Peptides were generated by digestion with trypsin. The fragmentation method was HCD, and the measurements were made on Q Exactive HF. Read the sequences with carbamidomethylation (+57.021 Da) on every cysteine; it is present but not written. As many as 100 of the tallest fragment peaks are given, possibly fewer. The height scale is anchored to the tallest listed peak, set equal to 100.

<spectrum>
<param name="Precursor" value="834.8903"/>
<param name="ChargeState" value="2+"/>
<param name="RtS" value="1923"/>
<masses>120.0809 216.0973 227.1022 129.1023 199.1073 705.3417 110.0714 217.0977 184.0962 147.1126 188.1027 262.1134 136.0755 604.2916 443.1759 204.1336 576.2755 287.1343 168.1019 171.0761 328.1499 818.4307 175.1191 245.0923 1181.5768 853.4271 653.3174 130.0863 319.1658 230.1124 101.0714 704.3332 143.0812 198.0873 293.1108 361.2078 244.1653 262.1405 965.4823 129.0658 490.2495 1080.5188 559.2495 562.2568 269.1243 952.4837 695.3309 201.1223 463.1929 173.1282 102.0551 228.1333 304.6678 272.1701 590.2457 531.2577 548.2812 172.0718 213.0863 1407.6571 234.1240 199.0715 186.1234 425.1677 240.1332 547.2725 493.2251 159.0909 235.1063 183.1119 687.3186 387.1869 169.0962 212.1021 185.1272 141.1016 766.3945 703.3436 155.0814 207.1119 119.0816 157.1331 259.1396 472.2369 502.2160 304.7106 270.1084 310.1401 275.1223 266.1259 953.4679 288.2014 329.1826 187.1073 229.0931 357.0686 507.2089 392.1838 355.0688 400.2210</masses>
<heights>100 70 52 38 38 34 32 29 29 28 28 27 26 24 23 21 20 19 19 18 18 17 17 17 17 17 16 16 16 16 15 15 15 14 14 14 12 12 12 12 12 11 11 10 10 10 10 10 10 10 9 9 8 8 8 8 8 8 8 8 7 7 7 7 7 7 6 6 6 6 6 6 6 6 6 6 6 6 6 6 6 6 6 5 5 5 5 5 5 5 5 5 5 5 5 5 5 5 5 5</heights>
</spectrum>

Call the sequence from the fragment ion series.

The neutral mass is 1667.766 Da for the 2+ precursor at m/z 834.8903.

Starting from water plus a proton (19.018), the y series reads from the C-terminus:
y1 147.1126: +128.0948 = K
y2 204.1336: +57.0210 = G
y3 319.1658: +115.0322 = D
y(n) 547.2725: +228.1067 = possibly D + L/I, or E + V, or M + P
y(n) 604.2916: +57.0191 = G
y(n) 705.3417: +101.0501 = T
y(n) 818.4307: +113.0890 = L/I
y(n) 965.4823: +147.0516 = F
y(n) 1080.5188: +115.0365 = D
y(n) 1181.5768: +101.0580 = T
y(n) 1407.6571: +226.0803 = possibly E + P
Last y ion to MH+: 261.12 = possibly F + N

These steps get as far as [gap 261.12][gap 226.0803]TDFLTG[gap 228.1067]DGK, leaving the gaps open. Mass does not tell L from I, so L stands for either.

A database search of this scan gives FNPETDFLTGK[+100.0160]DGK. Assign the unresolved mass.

Gap 261.12 -> FN (261.111)
Gap 226.0803 -> PE (226.095)
Gap 228.1067 -> K[+100.0160] (228.111)
Its calculated mass is 1667.768 Da, and the precursor gives 1667.766.

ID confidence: high
Assigned peaks: imm F at 120.08 | y1-H2O at 129.10 | y6 at 705.34 | y1 at 147.11 | b2 at 262.11 | y5 at 604.29 | internal PETD at 443.18 | y2 at 204.13 | internal PET at 328.15 | y7 at 818.43 | b2-NH3 at 245.09 | y10 at 1181.58 | y1-NH3 at 130.09 | y3 at 319.17 | y12^2 at 704.33 | y8 at 965.48 | y9 at 1080.52 | y12-H2O^2 at 695.33 | imm E at 102.06 | internal PETDF at 590.25 | y12 at 1407.66 | a2 at 234.12 | y2-H2O at 186.12 | y4 at 547.27 | y6-H2O at 687.32 | internal TGK[+100.0160] at 387.19 | internal TGK[+100.0160]D at 502.22 | internal PET-H2O at 310.14 | y2-NH3 at 187.11